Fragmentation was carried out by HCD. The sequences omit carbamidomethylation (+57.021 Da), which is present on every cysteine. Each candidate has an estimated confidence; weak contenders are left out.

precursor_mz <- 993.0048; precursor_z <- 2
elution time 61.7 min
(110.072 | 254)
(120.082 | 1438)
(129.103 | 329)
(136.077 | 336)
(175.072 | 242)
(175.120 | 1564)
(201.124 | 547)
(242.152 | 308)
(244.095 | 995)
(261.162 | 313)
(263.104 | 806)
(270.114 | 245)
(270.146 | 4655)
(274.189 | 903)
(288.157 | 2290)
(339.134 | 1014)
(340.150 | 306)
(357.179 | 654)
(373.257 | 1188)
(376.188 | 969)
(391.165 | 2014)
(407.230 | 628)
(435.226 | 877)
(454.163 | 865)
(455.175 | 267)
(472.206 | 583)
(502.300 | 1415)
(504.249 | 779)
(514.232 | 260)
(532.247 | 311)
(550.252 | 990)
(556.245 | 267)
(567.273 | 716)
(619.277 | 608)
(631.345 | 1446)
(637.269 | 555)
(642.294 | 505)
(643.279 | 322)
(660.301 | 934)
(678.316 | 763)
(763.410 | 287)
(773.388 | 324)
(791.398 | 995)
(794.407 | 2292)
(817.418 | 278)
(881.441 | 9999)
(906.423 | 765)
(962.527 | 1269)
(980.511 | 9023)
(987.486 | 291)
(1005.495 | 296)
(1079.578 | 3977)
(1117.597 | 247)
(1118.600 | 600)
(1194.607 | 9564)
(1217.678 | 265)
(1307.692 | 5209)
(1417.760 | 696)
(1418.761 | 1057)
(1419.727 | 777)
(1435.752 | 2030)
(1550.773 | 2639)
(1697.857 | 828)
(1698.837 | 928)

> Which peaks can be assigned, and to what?
y1 175.120
y2 274.189
y3 373.257
y4 502.300
y5 631.345
y6 794.407
y7 881.441
y8 980.511
y9 1079.578
y10 1194.607
y11 1307.692
y12 1435.752
y13 1550.773
y14 1697.857
b2 175.072
b3 288.157
b4 435.226
b5 550.252
b6 678.316
b7 791.398
b8 906.423
b9 1005.495
b3-H2O 270.146
b5-H2O 532.247
b6-H2O 660.301
b7-H2O 773.388
b9-H2O 987.486
a4 407.230
int(SI) 201.124
int(QL) 242.152
int(DQ) 244.095
int(IF) 261.162
int(FD) 263.104
int(DQL) 357.179
int(IFD) 376.188
int(FDQ) 391.165
int(DQLD) 472.206
int(IFDQ) 504.249
imm F 120.082
imm Y 136.077

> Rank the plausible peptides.
SSIFDQLDVVSYEEVVR
Match probability: 99%

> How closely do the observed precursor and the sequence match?
The expected m/z is 992.9967, making the error +8.1 ppm.

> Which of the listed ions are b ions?
b2, b3, b4, b5, b6, b7, b8 and b9.

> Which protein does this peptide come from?
55 kDa erythrocyte membrane protein (MPP1, Q00013), residues 260 to 276.